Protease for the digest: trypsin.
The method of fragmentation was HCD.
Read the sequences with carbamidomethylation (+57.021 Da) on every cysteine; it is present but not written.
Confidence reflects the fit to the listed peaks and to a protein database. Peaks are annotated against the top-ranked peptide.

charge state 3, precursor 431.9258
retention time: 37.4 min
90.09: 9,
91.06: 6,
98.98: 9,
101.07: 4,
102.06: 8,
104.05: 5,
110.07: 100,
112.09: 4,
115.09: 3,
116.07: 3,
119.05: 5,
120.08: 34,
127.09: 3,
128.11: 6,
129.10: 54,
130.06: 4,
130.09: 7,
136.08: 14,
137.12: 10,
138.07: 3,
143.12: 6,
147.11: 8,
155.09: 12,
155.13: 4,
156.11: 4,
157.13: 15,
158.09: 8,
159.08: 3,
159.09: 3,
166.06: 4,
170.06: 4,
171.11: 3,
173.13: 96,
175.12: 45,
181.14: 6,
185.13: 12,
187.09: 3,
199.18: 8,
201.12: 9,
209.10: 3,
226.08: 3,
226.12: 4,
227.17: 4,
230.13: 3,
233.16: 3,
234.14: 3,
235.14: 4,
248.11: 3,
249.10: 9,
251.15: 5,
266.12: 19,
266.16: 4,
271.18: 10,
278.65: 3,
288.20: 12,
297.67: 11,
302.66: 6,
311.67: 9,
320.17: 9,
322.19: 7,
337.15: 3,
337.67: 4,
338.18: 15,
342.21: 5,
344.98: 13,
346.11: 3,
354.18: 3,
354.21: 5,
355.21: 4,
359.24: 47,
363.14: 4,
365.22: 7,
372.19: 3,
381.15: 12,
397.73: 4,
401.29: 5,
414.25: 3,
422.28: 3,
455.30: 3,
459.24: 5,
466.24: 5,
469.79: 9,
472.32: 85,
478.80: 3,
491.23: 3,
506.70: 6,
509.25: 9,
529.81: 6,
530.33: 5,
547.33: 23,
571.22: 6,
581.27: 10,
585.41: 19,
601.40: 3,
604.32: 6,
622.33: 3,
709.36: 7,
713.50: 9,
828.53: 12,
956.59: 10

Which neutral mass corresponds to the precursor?
Computed: 1292.756 Da. Method: (m/z − 1.00728) × 3.

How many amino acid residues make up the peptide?
11 residues.

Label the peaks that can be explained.
110.07 H immonium | 173.13 a2 | 472.32 y4 | 359.24 y3 | 175.12 y1 | 547.33 y9 2+ | 585.41 y5 | 266.12 internal HQ | 157.13 internal LA-CO | 338.18 b3 | 288.20 y2 | 828.53 y7 | 381.15 internal HQD | 185.13 internal LA | 956.59 y8 | 581.27 b5 | 271.18 y2-NH3 | 201.12 b2 | 320.17 b3-H2O | 509.25 internal HQDK | 713.50 y6 | 469.79 y8-H2O 2+ | 199.18 internal IL-CO | 158.09 y1-NH3 | 709.36 b6 | 365.22 y9 3+ | 342.21 y3-NH3 | 466.24 b4 | 251.15 internal IH | 101.07 Q immonium | 227.17 internal IL | 112.09 R-NH3 immonium | 478.80 y8 2+ | 372.19 internal QDK | 455.30 y4-NH3

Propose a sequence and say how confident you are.
SIHQDKILALR - confident, 99%